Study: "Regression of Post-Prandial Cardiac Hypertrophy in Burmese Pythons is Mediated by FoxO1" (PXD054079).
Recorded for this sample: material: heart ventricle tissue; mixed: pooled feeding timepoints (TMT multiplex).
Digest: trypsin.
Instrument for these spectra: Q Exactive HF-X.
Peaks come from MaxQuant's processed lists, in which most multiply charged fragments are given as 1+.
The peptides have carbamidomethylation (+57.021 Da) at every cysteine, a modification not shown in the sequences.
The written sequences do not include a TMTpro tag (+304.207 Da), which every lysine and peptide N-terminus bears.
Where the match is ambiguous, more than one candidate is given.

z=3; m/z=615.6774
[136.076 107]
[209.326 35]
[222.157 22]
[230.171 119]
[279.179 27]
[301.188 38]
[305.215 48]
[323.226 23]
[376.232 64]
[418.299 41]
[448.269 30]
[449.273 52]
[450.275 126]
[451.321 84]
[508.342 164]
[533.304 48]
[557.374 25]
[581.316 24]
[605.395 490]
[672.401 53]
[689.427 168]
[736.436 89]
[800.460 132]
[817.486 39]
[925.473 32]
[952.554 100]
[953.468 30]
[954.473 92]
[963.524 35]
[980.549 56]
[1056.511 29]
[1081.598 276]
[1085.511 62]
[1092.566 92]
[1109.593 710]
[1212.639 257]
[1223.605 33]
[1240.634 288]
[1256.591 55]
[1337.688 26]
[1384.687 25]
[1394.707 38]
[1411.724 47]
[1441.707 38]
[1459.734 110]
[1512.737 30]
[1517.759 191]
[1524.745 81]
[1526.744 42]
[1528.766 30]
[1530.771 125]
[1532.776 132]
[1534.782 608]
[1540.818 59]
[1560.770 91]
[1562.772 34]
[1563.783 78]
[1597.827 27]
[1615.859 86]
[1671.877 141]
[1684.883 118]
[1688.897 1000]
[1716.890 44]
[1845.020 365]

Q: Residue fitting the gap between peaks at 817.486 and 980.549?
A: A difference of 163.063 is observed; it matches tyrosine (Y), residue mass 163.063.

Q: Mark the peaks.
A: 451.321 [y1], 508.342 [y2], 605.395 [y3], 736.436 [y4], 418.299 [b1], 689.427 [b3], 817.486 [b4], 980.549 [b5], 1109.593 [b6], 1240.634 [b7], 1337.688 [b8], 1394.707 [b9], 557.374 [b2-NH3], 672.401 [b3-NH3], 800.460 [b4-NH3], 963.524 [b5-NH3], 1092.566 [b6-NH3], 1223.605 [b7-NH3], 952.554 [a5], 1081.598 [a6], 1212.639 [a7], 1845.020 [precursor], 136.076 [imm(Y)], 305.215 [tag ion]

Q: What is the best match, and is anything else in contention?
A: LRDQYEMPGK
ID confidence: 99%

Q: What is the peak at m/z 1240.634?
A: mz=1240.634; ion=b7; description=the first 7 residues (LRDQYEM), charge 1+